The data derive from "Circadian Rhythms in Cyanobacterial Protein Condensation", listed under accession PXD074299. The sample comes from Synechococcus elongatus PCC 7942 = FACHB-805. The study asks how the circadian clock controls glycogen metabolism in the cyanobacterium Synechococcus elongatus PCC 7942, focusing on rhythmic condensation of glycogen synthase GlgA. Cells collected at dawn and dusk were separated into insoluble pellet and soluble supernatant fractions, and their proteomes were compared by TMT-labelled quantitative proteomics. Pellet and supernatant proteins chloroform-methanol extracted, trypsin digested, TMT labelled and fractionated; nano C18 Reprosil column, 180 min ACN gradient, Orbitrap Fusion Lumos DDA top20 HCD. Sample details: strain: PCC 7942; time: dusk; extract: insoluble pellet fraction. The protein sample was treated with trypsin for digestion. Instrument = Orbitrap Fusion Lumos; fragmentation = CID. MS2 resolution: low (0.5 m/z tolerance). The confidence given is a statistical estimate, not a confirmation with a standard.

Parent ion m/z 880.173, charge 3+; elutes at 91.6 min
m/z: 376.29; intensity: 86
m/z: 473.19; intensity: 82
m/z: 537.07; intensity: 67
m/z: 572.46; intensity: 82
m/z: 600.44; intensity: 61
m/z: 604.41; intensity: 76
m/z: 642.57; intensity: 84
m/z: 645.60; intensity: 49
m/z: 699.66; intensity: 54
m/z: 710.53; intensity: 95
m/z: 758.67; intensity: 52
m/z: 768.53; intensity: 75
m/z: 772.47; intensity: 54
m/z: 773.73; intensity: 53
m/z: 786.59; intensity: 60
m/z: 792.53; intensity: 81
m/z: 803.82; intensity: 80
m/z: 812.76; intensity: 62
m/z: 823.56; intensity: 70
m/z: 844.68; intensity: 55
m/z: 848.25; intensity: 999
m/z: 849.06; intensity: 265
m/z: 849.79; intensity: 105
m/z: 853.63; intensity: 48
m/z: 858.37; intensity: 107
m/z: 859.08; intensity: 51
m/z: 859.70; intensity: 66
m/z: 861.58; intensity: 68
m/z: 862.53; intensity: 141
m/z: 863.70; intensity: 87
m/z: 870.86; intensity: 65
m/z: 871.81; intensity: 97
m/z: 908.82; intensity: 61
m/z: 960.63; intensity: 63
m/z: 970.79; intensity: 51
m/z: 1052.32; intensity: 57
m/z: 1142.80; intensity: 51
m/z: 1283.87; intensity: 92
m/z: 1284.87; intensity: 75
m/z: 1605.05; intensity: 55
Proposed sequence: [TMT6plex]-FLNPAQDGAVLPILHLNGYK[TMT6plex]
Chance of being right: 0.90
PTMs: a TMT 6/10/11-plex tag on the N-terminus and a TMT 6/10/11-plex tag on K20; Molecular formula: C118[13C]8H198N28[15N]2O31; Theoretical neutral mass: 2637.5048 Da; Matched intensity: 23%; Cleavages seen: 9 of 19; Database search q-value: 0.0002; Measured neutral mass: 2637.497 Da
Labelled peaks: 710.53 -> y4 | 1283.87 -> y9 | 376.29 -> y1 | 642.57 -> y9++ | 572.46 -> b9++ | 604.41 -> b3 | 1284.87 -> y9 isotope | 823.56 -> y5 | 960.63 -> y6 | 812.76 -> y13++ | 908.82 -> b15++ | 772.47 -> b5